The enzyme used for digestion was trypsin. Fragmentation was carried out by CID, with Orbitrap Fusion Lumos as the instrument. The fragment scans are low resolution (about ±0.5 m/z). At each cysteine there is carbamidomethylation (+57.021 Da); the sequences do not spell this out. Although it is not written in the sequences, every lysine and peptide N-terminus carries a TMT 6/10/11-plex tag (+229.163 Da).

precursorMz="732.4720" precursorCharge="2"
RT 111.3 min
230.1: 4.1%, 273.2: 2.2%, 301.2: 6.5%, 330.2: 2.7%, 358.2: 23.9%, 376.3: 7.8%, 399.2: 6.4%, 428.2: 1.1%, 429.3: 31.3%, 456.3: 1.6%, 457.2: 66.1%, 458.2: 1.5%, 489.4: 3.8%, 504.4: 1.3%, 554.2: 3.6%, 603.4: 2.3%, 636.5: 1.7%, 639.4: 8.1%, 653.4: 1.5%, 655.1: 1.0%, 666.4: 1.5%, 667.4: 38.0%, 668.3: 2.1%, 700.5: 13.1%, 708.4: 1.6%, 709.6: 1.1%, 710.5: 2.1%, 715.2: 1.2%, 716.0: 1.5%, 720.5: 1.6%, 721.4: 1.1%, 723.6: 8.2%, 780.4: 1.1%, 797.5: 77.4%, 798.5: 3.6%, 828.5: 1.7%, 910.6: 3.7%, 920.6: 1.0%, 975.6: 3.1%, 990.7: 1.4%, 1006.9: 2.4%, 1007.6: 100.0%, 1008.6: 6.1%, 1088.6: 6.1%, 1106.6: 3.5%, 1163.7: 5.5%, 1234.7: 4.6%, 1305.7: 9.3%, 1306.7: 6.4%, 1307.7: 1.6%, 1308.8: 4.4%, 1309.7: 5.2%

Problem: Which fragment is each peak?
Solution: a1 at 273.2, b1 at 301.2, a2 at 330.2, b2 at 358.2, y1 at 376.3, y5++ at 399.2, a3 at 429.3, b3 at 457.2, b3 13C at 458.2, y2 at 489.4, b4 at 554.2, y3 at 603.4, a5 at 639.4, b5 at 667.4, b5 13C at 668.3, y4 at 700.5, parent-H2O++ at 723.6, y5 at 797.5, y5 13C at 798.5, y6 at 910.6, b8 at 975.6, y7 at 1007.6, y7 13C at 1008.6, b9 at 1088.6, y8 at 1106.6, y9 at 1163.7

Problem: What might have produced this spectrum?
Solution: AGVPLPPNLK
ID confidence: 99%

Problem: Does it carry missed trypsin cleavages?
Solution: There are none.